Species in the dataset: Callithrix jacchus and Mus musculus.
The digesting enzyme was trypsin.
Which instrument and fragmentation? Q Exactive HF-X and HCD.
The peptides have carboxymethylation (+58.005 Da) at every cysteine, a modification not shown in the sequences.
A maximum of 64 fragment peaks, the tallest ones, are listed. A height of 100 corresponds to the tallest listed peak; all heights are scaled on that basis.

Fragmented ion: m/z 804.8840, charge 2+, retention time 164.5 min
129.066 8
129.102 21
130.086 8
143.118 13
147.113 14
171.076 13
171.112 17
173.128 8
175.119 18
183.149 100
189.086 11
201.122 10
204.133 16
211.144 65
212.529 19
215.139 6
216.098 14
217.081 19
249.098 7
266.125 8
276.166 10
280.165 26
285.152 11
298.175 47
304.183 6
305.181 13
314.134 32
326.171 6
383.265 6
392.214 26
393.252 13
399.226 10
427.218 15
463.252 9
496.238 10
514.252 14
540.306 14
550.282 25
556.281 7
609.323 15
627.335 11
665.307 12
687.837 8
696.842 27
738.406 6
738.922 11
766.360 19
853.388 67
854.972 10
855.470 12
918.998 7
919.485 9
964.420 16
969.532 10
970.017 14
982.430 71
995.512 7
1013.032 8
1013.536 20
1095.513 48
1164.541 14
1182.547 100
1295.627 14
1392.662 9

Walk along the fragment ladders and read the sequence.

Converting the precursor at m/z 804.8840 (2+) to neutral mass gives 1607.753 Da.

The y series goes from the C-terminus, and its starting value is water plus a proton (19.018):
y1 147.113: +128.095 = K
y2 204.133: +57.020 = G
y3 305.181: +101.048 = T
y4 392.214: +87.033 = S
y5 463.252: +71.038 = A
y6 550.282: +87.030 = S
y7 665.307: +115.025 = D
y8 766.360: +101.053 = T
y9 853.388: +87.028 = S
y10 982.430: +129.042 = E
y11 1095.513: +113.083 = L/I
y12 1182.547: +87.034 = S
y13 1295.627: +113.080 = L/I
From the end of the y ladder to the whole peptide (MH+): 313.13 = an unassigned stretch

b ions: N-terminus first, starting mass one proton (1.007):
b2 217.081: +216.074 = possibly D + T, or E + S (order not shown)
b3 314.134: +97.053 = P
b4 427.218: +113.084 = L/I
b5 514.252: +87.034 = S
b6 627.335: +113.083 = L/I

What the steps support is <216.074>PLSLESTDSASTGK; they leave the rest open. Each L may be isoleucine.

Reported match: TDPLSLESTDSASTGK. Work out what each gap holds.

216.074 Da is TD, whose residues add up to 216.075.
Calculated mass 1607.753 Da; observed 1607.753 Da.

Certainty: 0.99
Matched peaks:
129.10,y1-H2O+
130.09,y1-NH3+
147.11,y1+
173.13,internal LS-CO
183.15,internal PL-CO
189.09,a2+
201.12,internal LS
204.13,y2+
211.14,internal PL
217.08,b2+
280.17,internal PLS-H2O
298.18,internal PLS
305.18,y3+
314.13,b3+
326.17,internal DPL
392.21,y4+
427.22,b4+
463.25,y5+
496.24,b5-H2O+
514.25,b5+
550.28,y6+
609.32,b6-H2O+
627.34,b6+
665.31,y7+
687.84,y14-H2O++
696.84,y14++
766.36,y8+
853.39,y9+
964.42,y10-H2O+
982.43,y10+
1095.51,y11+
1164.54,y12-H2O+
1182.55,y12+
1295.63,y13+